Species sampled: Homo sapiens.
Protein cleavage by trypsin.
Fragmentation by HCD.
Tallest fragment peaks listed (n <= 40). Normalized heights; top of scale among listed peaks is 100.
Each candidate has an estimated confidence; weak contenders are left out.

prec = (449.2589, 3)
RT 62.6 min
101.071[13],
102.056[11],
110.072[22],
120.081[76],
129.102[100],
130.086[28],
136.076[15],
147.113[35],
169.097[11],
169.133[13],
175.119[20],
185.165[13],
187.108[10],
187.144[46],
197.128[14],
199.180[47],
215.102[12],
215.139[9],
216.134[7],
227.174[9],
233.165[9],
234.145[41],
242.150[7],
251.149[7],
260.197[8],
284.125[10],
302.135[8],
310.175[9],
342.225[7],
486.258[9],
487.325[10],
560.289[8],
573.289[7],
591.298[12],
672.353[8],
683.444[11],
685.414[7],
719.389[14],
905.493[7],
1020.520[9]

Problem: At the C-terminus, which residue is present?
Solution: K = lysine.

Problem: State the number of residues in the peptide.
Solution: Residues: 12.

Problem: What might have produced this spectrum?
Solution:
1. LIVDSVKELDSK: 0.99

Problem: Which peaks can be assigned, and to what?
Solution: 102.06 (imm(E)), 129.10 (y1-18), 130.09 (y1-17), 147.11 (y1), 199.18 (a2), 216.13 (y2-18), 227.17 (b2), 234.15 (y2), 284.13 (internal VDS-18), 302.14 (internal VDS), 486.26 (internal KELD), 573.29 (y5-18), 591.30 (y5), 719.39 (y6), 905.49 (y8), 1020.52 (y9)

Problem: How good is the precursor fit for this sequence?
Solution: By calculation the m/z is 449.2573, which means an error of +3.6 ppm.

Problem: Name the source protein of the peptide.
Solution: Double-strand-break repair protein rad21 homolog (RAD21, O60216), residues 324 to 335.

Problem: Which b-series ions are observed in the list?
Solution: b2.